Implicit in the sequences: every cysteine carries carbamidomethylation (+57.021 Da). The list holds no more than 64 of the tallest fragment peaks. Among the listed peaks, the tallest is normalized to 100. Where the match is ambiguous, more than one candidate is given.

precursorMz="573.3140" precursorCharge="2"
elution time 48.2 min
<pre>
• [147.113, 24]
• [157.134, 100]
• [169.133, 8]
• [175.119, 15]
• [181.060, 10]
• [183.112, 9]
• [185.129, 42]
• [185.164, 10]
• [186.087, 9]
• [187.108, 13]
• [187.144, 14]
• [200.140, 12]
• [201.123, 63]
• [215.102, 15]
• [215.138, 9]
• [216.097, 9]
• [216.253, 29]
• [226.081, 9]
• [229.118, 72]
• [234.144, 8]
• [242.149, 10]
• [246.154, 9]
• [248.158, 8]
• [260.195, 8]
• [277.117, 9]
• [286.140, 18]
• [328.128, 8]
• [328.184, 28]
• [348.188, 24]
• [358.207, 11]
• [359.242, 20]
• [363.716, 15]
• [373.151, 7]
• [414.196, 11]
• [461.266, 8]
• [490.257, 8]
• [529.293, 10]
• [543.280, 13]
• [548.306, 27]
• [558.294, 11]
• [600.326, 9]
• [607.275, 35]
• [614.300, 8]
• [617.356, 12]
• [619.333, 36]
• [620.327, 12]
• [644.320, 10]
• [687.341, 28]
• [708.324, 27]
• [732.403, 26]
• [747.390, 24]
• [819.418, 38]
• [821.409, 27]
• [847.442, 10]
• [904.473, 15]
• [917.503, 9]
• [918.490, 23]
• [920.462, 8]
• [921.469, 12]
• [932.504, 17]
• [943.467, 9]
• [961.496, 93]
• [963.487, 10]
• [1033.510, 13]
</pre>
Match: ALGGDLASINSK (99%)
Modifications: none; Monoisotopic mass: 1144.6088 Da; Explained intensity: 35%; Backbone bonds with an ion: 10 of 11; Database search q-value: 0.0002; Source protein: Mannose receptor C-type 1 (MRC1, A0ABI0P281); Protein's organism: Bos taurus; Residues whose order the peaks leave open: A1-L2
Annotated peaks: 147.113 (y1), 157.134 (a2), 185.129 (b2), 234.144 (y2), 242.149 (b3), 286.140 (int(GDL)), 348.188 (y3), 358.207 (y7-NH3²⁺), 414.196 (b5), 461.266 (y4), 548.306 (y5), 619.333 (y6), 847.442 (y8), 904.473 (y9), 943.467 (y10-H2O), 961.496 (y10)

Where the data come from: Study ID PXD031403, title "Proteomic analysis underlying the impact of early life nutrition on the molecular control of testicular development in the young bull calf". Sample: Bos taurus. Conditions of this sample: material: testes parenchyma. Proteolysis was carried out with trypsin. Recorded with HCD fragmentation (instrument: Q Exactive).